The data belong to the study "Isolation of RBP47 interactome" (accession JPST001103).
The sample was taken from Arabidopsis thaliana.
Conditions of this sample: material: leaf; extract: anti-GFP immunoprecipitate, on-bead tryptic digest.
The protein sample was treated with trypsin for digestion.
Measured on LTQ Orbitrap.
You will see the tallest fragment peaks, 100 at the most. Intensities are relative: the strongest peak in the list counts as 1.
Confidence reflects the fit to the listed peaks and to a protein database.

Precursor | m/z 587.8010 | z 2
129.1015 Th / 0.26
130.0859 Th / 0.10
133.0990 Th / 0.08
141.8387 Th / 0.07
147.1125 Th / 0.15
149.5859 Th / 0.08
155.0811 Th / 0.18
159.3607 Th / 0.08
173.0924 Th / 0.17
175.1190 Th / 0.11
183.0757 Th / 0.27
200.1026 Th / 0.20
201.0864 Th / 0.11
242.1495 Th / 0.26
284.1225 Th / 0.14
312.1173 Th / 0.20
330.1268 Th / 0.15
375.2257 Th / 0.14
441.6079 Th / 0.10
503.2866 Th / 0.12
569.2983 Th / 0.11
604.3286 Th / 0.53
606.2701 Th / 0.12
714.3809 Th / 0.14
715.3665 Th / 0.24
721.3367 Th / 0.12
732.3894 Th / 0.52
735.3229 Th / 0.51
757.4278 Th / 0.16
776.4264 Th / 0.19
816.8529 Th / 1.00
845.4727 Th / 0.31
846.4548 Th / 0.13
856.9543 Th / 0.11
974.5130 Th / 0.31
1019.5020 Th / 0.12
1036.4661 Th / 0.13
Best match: EAELQTQVEK
Confidence: very strong
Modified residues: none
Calculated mass: 1173.5877 Da
Explained intensity: 52%
Backbone bonds with an ion: 7 of 9
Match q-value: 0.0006
Precursor neutral mass: 1173.587 Da
Peaks accounted for: [(129.1015, "y1-H2O"), (130.0859, "y1-NH3"), (147.1125, "y1"), (173.0924, "a2"), (183.0757, "b2-H2O"), (201.0864, "b2"), (242.1495, "LQ internal"), (312.1173, "b3-H2O"), (330.1268, "b3"), (375.2257, "y3"), (503.2866, "y4"), (604.3286, "y5"), (714.3809, "y6-H2O"), (715.3665, "y6-NH3"), (732.3894, "y6"), (845.4727, "y7"), (974.5130, "y8")]